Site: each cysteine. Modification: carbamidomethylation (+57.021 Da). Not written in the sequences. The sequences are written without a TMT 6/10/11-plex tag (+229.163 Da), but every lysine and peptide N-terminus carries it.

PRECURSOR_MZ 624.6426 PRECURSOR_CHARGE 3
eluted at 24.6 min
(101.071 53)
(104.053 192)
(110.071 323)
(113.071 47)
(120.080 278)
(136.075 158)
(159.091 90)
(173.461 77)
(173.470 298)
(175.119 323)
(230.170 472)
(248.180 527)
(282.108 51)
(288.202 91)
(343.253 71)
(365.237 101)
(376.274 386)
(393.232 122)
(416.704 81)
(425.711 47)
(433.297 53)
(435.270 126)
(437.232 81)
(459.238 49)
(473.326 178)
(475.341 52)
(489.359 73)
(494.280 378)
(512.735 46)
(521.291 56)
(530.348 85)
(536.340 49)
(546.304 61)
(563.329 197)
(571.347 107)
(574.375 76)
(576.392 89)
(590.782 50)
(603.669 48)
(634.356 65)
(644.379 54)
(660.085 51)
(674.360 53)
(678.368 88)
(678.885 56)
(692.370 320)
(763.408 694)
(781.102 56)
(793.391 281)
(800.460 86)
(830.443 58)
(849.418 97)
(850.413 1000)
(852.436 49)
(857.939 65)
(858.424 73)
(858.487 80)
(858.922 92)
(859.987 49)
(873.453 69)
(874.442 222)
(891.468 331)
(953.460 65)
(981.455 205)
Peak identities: b_6 at 850.413; y_6 at 763.408; cleaved tag at 230.170; b_2 at 494.280; y_7 at 891.468; y_1 at 175.119; y_5 at 692.370; b_5 at 793.391; imm(F) at 120.080; y_7-NH3 at 874.442; b_7 at 981.455; y_4 at 563.329; imm(M) at 104.053; imm(Y) at 136.075; y_3 at 435.270; b_1 at 393.232; a_1 at 365.237; y_2 at 288.202; b_4 at 678.368; y_7-H2O²⁺ at 437.232; y_7-H2O at 873.453; a_7 at 953.460; y_4-NH3 at 546.304; y_5-H2O at 674.360; imm(Q) at 101.071
ID: YTPSN(deam)GMQAEQFLR (0.98)
Mods: deamidation on N5
Share of listed intensity explained: 60%
Backbone bonds with an ion: 12 of 13
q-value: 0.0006
Protein: Glucoamylase (CTHT_0020730, G0S3E5)
Precursor neutral mass: 1870.906 Da
Residues the ladder does not order: P3-S4

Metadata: Sample species: Thermochaetoides thermophila. Sample conditions: strain: CGMCC 3.17990; material: mycelium; medium: CCM medium; time: 3 days growth; temperature: 30, 50 and 55 °C mixed in one TMT set; fraction: 17. enzyme=trypsin. Instrument = Q Exactive Plus; fragmentation = HCD.